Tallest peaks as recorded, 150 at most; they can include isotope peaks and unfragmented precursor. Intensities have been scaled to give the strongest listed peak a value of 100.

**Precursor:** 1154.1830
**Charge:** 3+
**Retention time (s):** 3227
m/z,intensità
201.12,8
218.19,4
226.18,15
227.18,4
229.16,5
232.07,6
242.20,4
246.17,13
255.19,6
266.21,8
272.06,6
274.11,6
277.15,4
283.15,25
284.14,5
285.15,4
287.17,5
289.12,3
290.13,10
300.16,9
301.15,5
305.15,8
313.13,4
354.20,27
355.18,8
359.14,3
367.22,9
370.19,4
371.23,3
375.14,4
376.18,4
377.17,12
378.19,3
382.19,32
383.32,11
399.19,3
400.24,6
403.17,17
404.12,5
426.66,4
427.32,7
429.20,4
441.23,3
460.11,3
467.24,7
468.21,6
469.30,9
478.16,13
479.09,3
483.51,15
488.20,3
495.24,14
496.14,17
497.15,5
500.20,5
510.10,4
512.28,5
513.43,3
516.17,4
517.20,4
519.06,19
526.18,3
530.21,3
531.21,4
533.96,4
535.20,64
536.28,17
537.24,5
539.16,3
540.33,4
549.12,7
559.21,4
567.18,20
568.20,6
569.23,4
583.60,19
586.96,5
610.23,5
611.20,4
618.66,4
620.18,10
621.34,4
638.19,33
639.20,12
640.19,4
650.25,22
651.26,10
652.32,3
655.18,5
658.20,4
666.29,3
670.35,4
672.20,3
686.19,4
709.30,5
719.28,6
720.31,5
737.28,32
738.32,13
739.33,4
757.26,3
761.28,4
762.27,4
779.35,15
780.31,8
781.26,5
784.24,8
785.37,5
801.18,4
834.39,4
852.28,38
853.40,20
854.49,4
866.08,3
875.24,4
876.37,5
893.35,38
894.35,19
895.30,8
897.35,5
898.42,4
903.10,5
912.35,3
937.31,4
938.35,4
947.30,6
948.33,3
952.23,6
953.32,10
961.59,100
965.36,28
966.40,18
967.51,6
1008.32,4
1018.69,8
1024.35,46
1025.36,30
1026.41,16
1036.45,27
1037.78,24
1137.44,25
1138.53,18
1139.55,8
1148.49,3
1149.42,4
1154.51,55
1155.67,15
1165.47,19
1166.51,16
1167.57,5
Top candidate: AGHTEAAVDLAEAC(+57.02)GSPGAGVIC(+57.02)EIMNEDGTMAR
Chance of being right: 99%
Formula: C139H226N42O53S4 | Theoretical neutral mass: 3459.5163 Da | Matched intensity: 50% | Cleavages seen: 19 of 33 | From protein: Riboflavin biosynthesis protein RibBA (ribBA, P17620) | Organism: Bacillus subtilis | Observed mass: 3459.527 Da | Residues whose order the peaks leave open: A1-T4, A13-V21, I22-E24, A33-R34
Annotated peaks:
246.17  y2
377.17  y3
478.16  y4
535.20  y5
650.25  y6
779.35  y7
893.35  y8
1024.35  y9
1137.44  y10
367.22  b4
496.14  b5
567.18  b6
638.19  b7
737.28  b8
852.28  b9
965.36  b10
1036.45  b11
1165.47  b12
961.59  b21^2+
517.20  y5-H2O
620.18  b7-H2O
719.28  b8-H2O
378.19  y3 13C
479.09  y4 13C
497.15  b5 13C
536.28  y5 13C
568.20  b6 13C
621.34  b7-H2O 13C
639.20  b7 13C
651.26  y6 13C
738.32  b8 13C
780.31  y7 13C
853.40  b9 13C
894.35  y8 13C
966.40  b10 13C
1025.36  y9 13C
1138.53  y10 13C
1166.51  b12 13C

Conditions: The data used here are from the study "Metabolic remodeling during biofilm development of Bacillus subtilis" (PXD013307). The specimen is from Bacillus subtilis subsp. subtilis NCIB 3610 = ATCC 6051 = DSM 10. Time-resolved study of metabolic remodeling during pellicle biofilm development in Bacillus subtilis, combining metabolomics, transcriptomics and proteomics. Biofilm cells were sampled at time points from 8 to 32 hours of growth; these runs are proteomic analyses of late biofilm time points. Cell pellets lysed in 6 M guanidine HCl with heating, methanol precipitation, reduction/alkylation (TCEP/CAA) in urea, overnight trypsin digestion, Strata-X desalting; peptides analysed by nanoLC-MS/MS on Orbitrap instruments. Recorded for this sample: strain: NCIB 3610; material: pellicle biofilm cells; time: 32 h. The protease here was trypsin. Fragmentation technique: HCD. Fragment m/z values are accurate only to about 0.5.